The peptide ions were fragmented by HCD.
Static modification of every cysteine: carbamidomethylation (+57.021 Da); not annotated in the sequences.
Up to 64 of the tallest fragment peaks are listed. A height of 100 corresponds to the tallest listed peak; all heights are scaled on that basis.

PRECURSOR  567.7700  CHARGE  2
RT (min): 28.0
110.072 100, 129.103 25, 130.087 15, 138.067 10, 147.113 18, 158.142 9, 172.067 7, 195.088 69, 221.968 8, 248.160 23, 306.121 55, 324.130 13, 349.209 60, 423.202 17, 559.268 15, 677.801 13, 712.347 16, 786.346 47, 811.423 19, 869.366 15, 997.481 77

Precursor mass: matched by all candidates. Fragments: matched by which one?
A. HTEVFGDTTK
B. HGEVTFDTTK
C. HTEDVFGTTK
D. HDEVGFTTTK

(B)
How many b and y ions match? 5 for A, 10 for B, 5 for C and 5 for D.

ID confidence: fairly high
What each peak is:
110.072: immonium H
129.103: y1-H2O+
130.087: y1-NH3+
147.113: y1+
195.088: b2+
248.160: y2+
306.121: b3-H2O+
324.130: b3+
349.209: y3+
423.202: b4+
559.268: precursor-NH3++
712.347: y6+
786.346: b7+
811.423: y7+
869.366: b8-H2O+
997.481: y9+